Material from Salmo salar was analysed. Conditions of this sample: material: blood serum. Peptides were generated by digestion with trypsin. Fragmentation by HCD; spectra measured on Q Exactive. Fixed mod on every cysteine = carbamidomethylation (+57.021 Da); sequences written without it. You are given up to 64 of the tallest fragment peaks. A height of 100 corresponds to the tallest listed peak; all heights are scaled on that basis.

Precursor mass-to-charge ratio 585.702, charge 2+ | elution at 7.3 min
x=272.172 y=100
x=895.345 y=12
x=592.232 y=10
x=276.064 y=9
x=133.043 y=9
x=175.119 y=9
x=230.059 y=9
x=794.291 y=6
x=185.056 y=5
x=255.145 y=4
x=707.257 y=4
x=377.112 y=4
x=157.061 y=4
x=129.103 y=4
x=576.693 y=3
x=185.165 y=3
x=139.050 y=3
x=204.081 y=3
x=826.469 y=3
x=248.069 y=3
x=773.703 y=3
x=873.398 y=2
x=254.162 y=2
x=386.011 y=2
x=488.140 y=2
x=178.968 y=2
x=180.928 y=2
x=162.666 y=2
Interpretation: CDTSDCCPR
Chance of being right: 99%
Chemical formula: C41H67N15O19S3
Cleavages seen: 6 of 8
From protein: von Willebrand factor (vwf, A0ABM3CDC4)
Neutral mass: 1169.389 Da
Order taken from the database: C1-D2
Peak labels: {"a1": 133.043, "y1": 175.119, "a2": 248.069, "y2-18": 254.162, "y2-17": 255.145, "y2": 272.172, "b2": 276.064, "b3": 377.112, "precursor-18^2": 576.693, "y4": 592.232, "y5": 707.257, "y6": 794.291, "y7": 895.345}